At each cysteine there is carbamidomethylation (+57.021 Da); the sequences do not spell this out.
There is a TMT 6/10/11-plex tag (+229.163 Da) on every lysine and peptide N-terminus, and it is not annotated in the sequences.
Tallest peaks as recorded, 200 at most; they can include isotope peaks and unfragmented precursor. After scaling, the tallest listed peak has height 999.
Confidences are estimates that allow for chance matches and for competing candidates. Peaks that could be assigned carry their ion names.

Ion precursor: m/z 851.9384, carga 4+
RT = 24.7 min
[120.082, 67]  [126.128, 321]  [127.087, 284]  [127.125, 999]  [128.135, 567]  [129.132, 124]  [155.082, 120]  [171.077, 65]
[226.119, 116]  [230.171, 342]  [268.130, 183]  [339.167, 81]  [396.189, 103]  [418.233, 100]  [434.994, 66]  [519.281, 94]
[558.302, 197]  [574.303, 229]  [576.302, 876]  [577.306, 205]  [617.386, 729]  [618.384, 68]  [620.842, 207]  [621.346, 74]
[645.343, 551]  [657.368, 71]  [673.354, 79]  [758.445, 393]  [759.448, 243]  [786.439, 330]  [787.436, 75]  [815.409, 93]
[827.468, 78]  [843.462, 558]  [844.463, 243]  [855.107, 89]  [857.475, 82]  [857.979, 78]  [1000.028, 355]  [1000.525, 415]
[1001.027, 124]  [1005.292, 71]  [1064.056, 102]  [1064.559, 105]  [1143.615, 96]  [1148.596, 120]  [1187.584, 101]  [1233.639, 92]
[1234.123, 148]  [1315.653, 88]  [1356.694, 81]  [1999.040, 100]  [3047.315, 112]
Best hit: no confident match
Precursor neutral mass: 3403.724 Da

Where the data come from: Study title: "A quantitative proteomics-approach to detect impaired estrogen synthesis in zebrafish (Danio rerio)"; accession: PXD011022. Origin (species): Danio rerio. Conditions of this sample: material: testis; time: 21 days exposure. The proteins underwent trypsin digestion. MS/MS acquired on Q Exactive.